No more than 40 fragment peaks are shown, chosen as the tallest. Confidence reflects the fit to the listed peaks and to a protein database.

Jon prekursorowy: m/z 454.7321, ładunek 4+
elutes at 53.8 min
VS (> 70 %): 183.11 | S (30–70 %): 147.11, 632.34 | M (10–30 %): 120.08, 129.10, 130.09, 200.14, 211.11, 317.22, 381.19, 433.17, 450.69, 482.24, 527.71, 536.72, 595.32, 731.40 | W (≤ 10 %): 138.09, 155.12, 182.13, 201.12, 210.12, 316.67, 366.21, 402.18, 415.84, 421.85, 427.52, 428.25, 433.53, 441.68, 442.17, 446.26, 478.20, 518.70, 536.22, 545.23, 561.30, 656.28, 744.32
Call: EVDRLEDDLVAEREK
Certainty: strong
Could also be: none
Modified residues: none; Calculated monoisotopic mass: 1814.9010 Da; Intensity explained: 38%; Bond coverage: 4 of 14; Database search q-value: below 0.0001; Protein: Tropomyosin isoform X9 (LOC113503341, A0A7E5WL01); Residues: 377-391
Annotated peaks:
mz,ion
632.34,y5
147.11,y1
482.24,b4-H2O
130.09,y1-NH3
129.10,y1-H2O
731.40,y6
211.11,b2-H2O
595.32,b5-H2O
201.12,a2
561.30,y4
478.20,b8-NH3++
366.21,y6++
316.67,y5++

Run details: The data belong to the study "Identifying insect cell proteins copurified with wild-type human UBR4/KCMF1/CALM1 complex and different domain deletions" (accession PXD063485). The origin of the sample is Trichoplusia ni. Sample conditions: strain: High Five cells; material: purified recombinant human UBR4/KCMF1/CALM1 complex with copurified insect proteins; extract: HisTrap affinity and size-exclusion purification. The proteins underwent trypsin digestion. For these measurements the instrument was Orbitrap Exploris 480 and fragmentation was done by HCD.